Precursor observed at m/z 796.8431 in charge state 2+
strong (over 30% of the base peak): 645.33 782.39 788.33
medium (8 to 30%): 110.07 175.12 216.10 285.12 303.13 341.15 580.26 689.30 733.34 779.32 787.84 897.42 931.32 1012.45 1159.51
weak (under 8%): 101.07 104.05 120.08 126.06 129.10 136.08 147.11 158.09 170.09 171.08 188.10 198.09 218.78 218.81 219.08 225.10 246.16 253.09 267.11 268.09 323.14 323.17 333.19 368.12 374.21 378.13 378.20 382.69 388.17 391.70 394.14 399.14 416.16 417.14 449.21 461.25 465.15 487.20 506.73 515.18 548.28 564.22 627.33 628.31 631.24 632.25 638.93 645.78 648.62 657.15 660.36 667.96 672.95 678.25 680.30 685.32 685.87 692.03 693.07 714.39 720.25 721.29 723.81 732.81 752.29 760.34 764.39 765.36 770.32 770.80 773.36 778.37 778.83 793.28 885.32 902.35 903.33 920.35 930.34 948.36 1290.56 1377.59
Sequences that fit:
#1 QSSMFDDHPSSQAR (very high)
Molecular formula: C64H97N21O25S
Theoretical neutral mass: 1591.6685 Da
Precursor mass error: +2.0 ppm
Matched intensity: 74%
Cleavages seen: 13 of 13
Measured neutral mass: 1591.672 Da
Labelled peaks: a1+ at 101.07; imm(M) at 104.05; imm(H) at 110.07; imm(F) at 120.08; y1-NH3+ at 158.09; y1+ at 175.12; a2+ at 188.10; b2-H2O+ at 198.09; b2+ at 216.10; int(SM) at 219.08; int(DH-CO) at 225.10; y2+ at 246.16; int(DH) at 253.09; b3-H2O+ at 285.12; b3+ at 303.13; int(DDH) at 368.12; y3+ at 374.21; int(FDD) at 378.13; y7-H2O++ at 382.69; y7++ at 391.70; int(MFD) at 394.14; b4-H2O+ at 416.16; b4-NH3+ at 417.14; y8++ at 449.21; y4+ at 461.25; y9++ at 506.73; y5+ at 548.28; y10++ at 580.26; y6-H2O+ at 627.33; y6-NH3+ at 628.31; y6+ at 645.33; y11++ at 645.78; b6-H2O+ at 678.25; y12++ at 689.30; y13-H2O++ at 723.81; y13++ at 732.81; y7-H2O+ at 764.39; y7-NH3+ at 765.36; y7+ at 782.39; precursor-H2O++ at 787.84; precursor-NH3++ at 788.33; b7-H2O+ at 793.28; y8+ at 897.42; b8-H2O+ at 930.34; b8-NH3+ at 931.32; b8+ at 948.36; y9+ at 1012.45; y10+ at 1159.51; y11+ at 1290.56; y12+ at 1377.59

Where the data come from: Digestion was done with trypsin. Mass spectrometer used: Q Exactive.